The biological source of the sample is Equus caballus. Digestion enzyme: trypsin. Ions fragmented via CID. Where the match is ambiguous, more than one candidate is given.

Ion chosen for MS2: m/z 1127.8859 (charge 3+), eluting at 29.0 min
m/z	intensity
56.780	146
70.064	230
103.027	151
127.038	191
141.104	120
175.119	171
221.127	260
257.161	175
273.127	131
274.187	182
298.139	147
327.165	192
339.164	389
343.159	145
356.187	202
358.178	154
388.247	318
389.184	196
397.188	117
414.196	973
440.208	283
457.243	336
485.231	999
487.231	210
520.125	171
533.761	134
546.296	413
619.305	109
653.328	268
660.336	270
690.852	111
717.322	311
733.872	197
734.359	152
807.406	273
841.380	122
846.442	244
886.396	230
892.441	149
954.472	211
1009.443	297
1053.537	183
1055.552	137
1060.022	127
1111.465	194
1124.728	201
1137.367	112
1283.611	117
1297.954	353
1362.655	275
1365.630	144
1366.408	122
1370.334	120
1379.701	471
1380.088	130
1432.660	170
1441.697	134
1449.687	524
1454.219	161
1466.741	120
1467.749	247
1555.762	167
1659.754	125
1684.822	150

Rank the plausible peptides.
AEAAAAPAPAAGPGQMSFTFASPTQVFFNSANVR 0.99

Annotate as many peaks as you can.
175.119 y1, 274.187 y2, 546.296 y5, 660.336 y6, 807.406 y7, 954.472 y8, 1053.537 y9, 1379.701 y12, 1466.741 y13, 733.872 y13²⁺, 1684.822 y15, 1555.762 y31²⁺, 343.159 b4, 414.196 b5, 485.231 b6, 653.328 b8, 892.441 b11, 1362.655 b16, 1449.687 b17, 257.161 y2-NH3, 1432.660 b17-NH3, 327.165 int. PTQ, 70.064 immonium P